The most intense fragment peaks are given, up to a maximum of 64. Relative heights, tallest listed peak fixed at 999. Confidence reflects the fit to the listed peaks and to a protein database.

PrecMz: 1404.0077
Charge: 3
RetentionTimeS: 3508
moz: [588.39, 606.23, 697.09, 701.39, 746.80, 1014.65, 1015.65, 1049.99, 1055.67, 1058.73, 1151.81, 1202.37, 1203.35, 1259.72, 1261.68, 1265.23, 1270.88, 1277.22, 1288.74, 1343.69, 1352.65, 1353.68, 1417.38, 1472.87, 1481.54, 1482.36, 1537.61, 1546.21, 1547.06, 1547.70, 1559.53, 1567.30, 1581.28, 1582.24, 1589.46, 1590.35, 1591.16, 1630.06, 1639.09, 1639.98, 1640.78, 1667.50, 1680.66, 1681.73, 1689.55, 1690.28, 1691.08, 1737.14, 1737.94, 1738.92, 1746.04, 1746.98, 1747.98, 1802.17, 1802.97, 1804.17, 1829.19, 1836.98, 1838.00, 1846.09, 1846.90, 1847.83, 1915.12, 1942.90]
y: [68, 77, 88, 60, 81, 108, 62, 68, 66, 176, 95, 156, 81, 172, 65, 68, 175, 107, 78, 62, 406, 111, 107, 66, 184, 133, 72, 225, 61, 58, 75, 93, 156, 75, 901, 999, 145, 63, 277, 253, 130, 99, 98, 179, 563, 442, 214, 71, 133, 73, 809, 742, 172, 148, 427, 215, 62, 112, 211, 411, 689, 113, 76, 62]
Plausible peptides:
- YFAHSILTVSEEEWN[Deamidated]TGQ[Deamidated]TYTC[Carbamidomethyl]VVAHEALPNRVTER | outside chance, 30%
- YFAHSILTVSEEEWN[Deamidated]TGQTYTC[Carbamidomethyl]VVAHEALPN[Deamidated]RVTER | outside chance, 30%
- YFAHSILTVSEEEWNTGQ[Deamidated]TYTC[Carbamidomethyl]VVAHEALPN[Deamidated]RVTER | outside chance, 25%
Protein: Immunoglobulin mu heavy chain (P0DOX6) | Residues: 515-550 | Observed mass: 4209.001 Da
Peak identities under the best match: 1589.46 y27^2, 1746.04 y30^2, 1689.55 y29^2, 1802.97 y31^2, 1846.09 y32^2, 1352.65 y23^2, 1639.09 y28^2, 1546.21 y26^2, 1481.54 y25^2, 1058.73 y18^2, 1259.72 y22^2, 1202.37 y21^2 or y31^3, 1014.65 b9-H2O, 1277.22 y33^3, 1417.38 y24^2, 1151.81 y20^2, 697.09 y12^2, 746.80 y13^2, 606.23 b5, 1915.12 y33^2, 588.39 b5-H2O, 1055.67 y9, 1472.87 y25-H2O^2, 1015.65 b9-H2O isotope, 701.39 b6-H2O

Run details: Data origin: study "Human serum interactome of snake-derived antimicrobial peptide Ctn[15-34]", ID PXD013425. The sample was taken from Homo sapiens. Affinity-purified serum proteins reduced (DTT), alkylated (iodoacetamide), trypsin-digested in solution, desalted on UltraMicroSpin columns, analysed by LC-MS/MS on an LTQ-Orbitrap Velos Pro. Digestion enzyme: trypsin. Instrument and fragmentation method: LTQ Orbitrap Velos, CID. Low-resolution MS/MS; allow 0.5 m/z on fragment masses.